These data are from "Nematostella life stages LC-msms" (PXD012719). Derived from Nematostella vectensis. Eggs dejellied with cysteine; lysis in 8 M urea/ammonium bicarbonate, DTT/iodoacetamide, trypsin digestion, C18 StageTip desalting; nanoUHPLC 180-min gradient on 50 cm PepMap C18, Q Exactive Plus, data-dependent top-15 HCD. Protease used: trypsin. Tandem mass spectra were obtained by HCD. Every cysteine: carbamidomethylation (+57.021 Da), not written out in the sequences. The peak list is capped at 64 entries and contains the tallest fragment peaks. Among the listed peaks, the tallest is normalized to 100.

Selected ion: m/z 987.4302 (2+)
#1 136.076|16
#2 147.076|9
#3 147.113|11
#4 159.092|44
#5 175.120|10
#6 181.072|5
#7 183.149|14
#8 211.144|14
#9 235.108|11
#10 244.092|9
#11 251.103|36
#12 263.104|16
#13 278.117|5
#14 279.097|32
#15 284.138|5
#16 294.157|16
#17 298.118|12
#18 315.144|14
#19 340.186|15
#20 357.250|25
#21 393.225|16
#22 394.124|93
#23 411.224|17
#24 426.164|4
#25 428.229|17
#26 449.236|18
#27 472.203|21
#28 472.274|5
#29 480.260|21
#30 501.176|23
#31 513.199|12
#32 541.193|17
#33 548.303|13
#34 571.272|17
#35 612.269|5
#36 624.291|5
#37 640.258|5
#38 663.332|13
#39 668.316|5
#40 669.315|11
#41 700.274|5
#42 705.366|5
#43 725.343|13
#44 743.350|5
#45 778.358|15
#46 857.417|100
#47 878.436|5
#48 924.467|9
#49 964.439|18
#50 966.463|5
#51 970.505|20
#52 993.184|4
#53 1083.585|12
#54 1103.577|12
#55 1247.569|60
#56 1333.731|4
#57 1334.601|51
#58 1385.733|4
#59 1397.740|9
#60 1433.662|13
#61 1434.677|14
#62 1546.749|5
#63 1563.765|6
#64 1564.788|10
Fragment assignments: 136.076 (imm Y); 147.113 (y1); 159.092 (imm W); 235.108 (internal DF-CO); 251.103 (a2); 263.104 (internal DF); 279.097 (b2); 284.138 (internal PW); 394.124 (b3); 426.164 (internal YDF); 449.236 (y5); 513.199 (a4); 541.193 (b4); 548.303 (y6); 612.269 (a5); 624.291 (y11++); 640.258 (b5); 663.332 (y7); 700.274 (internal PWWDD); 778.358 (y8); 964.439 (y9); 1247.569 (y11); 1334.601 (y12); 1433.662 (y13); 1434.677 (y13 iso1)
Rank 1: DYDFVSPWWDDVSSGAK
Confidence: 0.99
Calculated monoisotopic mass: 1972.8479 Da
Error: -1.1 ppm
Bonds covered: 11 of 16
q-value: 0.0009
Measured neutral mass: 1972.846 Da